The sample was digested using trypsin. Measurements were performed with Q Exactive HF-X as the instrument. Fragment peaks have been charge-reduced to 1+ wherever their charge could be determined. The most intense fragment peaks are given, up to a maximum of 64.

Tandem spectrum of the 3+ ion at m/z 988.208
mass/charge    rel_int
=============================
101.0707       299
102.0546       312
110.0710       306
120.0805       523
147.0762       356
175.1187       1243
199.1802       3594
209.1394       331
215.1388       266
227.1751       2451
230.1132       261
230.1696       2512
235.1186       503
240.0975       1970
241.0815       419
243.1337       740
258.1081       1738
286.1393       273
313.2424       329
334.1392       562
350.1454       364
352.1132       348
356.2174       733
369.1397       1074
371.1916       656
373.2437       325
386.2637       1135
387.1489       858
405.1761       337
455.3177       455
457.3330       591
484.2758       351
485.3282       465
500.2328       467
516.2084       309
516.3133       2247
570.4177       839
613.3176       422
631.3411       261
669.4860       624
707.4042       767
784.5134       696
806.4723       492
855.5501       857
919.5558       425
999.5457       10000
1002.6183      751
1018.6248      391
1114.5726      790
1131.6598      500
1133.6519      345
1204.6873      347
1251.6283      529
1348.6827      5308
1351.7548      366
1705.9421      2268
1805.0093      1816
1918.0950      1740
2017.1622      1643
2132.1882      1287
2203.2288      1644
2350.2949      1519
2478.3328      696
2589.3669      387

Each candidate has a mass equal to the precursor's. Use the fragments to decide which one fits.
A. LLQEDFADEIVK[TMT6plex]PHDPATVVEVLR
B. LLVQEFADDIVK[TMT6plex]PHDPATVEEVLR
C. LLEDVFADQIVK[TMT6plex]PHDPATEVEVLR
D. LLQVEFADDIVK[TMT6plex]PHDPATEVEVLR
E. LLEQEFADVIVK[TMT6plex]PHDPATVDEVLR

Selected: E, LLEQEFADVIVK[TMT6plex]PHDPATVDEVLR. The b and y ion matches total 4 for A, 3 for B, 4 for C, 3 for D and 17 for E.

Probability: 0.99
Explained peaks:
  175.1187 y1
  516.3133 y4
  631.3411 y5
  999.5457 y9
  1114.5726 y10
  1251.6283 y11
  1348.6827 y12
  1705.9421 y13
  1805.0093 y14
  1918.0950 y15
  2017.1622 y16
  2203.2288 y18
  2350.2949 y19
  227.1751 b2
  356.2174 b3
  484.2758 b4
  613.3176 b5
  2589.3669 y21-H2O
  199.1802 a2
  215.1388 internal LE-CO
  230.1132 internal EQ-CO
  235.1186 internal PH
  240.0975 internal EQ-H2O
  243.1337 internal LE
  258.1081 internal EQ
  286.1393 internal ADV
  334.1392 internal FAD
  350.1454 internal PHD
  369.1397 internal EQE-H2O
  371.1916 internal LEQ
  387.1489 internal EQE
  405.1761 internal QEF
  455.3177 internal K[TMT6plex]P
  457.3330 internal VK[TMT6plex]
  500.2328 internal LEQE
  570.4177 internal IVK[TMT6plex]
  669.4860 internal VIVK[TMT6plex]
  707.4042 internal K[TMT6plex]PHD
  101.0707 immonium Q
  102.0546 immonium E
  110.0710 immonium H
  120.0805 immonium F
  230.1696 cleaved tag